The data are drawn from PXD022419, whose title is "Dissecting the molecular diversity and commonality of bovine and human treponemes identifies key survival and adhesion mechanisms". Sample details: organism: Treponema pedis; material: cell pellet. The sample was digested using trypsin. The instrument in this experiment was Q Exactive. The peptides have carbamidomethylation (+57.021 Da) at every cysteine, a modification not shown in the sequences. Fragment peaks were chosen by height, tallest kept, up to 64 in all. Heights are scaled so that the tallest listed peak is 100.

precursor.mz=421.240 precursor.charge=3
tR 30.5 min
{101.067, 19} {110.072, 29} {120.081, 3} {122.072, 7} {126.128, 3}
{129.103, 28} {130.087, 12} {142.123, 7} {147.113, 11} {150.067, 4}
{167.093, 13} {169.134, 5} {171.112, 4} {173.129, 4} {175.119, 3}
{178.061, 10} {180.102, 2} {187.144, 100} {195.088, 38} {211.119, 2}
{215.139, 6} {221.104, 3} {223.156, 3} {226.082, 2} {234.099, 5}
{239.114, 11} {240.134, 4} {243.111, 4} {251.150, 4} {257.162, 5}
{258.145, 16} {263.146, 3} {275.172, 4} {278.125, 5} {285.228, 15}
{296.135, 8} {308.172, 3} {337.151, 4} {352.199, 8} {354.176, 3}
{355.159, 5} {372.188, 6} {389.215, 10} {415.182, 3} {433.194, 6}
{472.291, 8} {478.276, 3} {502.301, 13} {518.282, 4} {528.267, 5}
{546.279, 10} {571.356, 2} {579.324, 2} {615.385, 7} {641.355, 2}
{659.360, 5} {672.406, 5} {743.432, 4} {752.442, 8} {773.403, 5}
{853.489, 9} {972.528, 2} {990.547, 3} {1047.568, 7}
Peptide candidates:
1) TLGHTHLLNQK | very high, 99%
Modifications: none
Elemental formula: C55H92N18O16
Theoretical neutral mass: 1260.6939 Da
Matched intensity: 71%
Bonds covered: 9 of 10
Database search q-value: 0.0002
Protein: Flagellin (TPE_2046, S5ZW21)
Marked peaks:
110.07	H immonium
129.10	y1-H2O
130.09	y1-NH3
147.11	y1
167.09	int GH-CO
171.11	int LG
187.14	a2
195.09	int GH
211.12	int HT-CO
215.14	b2
221.10	int HT-H2O
223.16	int HL-CO
239.11	int HT
243.11	int NQ
251.15	int HL
257.16	y2-H2O
258.15	y2-NH3
275.17	y2
278.13	int GHT-H2O
296.14	int GHT
308.17	int LGH
352.20	int THL
372.19	y3-NH3
389.22	y3
433.19	int GHTH
478.28	int HLLN
502.30	y4
615.39	y5
752.44	y6
853.49	y7
972.53	y8-H2O
990.55	y8
1047.57	y9